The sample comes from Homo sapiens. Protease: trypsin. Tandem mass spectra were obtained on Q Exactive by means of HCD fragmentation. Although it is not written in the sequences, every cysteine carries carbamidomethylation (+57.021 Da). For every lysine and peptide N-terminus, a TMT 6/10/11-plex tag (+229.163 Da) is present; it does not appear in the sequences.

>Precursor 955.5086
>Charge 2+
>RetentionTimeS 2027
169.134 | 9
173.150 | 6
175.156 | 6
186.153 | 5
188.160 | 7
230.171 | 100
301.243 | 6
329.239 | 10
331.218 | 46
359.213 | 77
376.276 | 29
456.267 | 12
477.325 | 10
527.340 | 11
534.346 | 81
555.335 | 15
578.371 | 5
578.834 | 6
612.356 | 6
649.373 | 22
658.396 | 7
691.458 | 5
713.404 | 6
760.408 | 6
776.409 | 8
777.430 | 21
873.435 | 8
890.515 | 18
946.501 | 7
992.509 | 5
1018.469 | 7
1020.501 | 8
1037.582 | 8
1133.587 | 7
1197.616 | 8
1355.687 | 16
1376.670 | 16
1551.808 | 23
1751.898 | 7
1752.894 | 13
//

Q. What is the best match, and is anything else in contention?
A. EPVGTCFLQDGTK
Est. probability: 99%

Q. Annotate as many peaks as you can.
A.
* 230.171 = tag ion
* 331.218 = a1
* 359.213 = b1
* 376.276 = y1
* 456.267 = b2
* 477.325 = y2
* 527.340 = a3
* 534.346 = y3
* 555.335 = b3
* 612.356 = b4
* 649.373 = y4
* 713.404 = b5
* 760.408 = y5-17
* 776.409 = y12^2
* 777.430 = y5
* 873.435 = b6
* 890.515 = y6
* 946.501 = precursor-18^2
* 992.509 = a7
* 1020.501 = b7
* 1037.582 = y7
* 1133.587 = b8
* 1197.616 = y8
* 1355.687 = y10
* 1376.670 = b10
* 1551.808 = y12

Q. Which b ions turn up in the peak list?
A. b1, b2, b3, b4, b5, b6, b7, b8 and b10.

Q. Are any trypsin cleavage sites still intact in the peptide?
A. Missed cleavages: none.

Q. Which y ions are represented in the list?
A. y1, y2, y3, y4, y5, y6, y7, y8, y10 and y12.